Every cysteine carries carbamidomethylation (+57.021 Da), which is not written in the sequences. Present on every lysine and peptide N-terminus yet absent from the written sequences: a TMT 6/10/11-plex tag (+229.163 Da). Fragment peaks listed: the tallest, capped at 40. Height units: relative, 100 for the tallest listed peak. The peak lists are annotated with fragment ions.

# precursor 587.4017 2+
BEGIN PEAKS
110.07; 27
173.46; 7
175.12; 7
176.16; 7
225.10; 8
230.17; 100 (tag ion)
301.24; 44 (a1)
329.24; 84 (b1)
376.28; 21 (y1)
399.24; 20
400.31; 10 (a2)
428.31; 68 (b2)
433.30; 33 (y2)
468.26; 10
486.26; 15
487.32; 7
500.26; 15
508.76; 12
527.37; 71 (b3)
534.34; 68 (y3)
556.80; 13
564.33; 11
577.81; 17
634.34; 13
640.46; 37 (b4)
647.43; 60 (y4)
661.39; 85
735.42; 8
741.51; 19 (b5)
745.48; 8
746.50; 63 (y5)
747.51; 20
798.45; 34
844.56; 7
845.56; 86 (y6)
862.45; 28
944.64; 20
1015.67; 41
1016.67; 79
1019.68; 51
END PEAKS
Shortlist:
1. VVVITGK, probability 99%
Modified residues: only the fixed ones; Elemental formula: C49[13C]8H102N10[15N]2O13; Monoisotopic mass: 1172.7898 Da; Mass error: -0.8 ppm; Share of listed intensity explained: 57%; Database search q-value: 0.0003; Observed mass: 1172.789 Da; Residues whose order the peaks leave open: none

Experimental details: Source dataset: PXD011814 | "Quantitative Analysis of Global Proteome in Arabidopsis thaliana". The sample was obtained from Arabidopsis thaliana. Liquid nitrogen grinding, urea lysis, TCA precipitation, trypsin digestion, TMT 6-plex labelling, high pH RP-HPLC into 18 fractions, nanoLC-MS/MS on Q Exactive with EASY-nLC 1000. The sample: material: seedling. Proteins were proteolysed with trypsin. Instrument and fragmentation method: Q Exactive, HCD.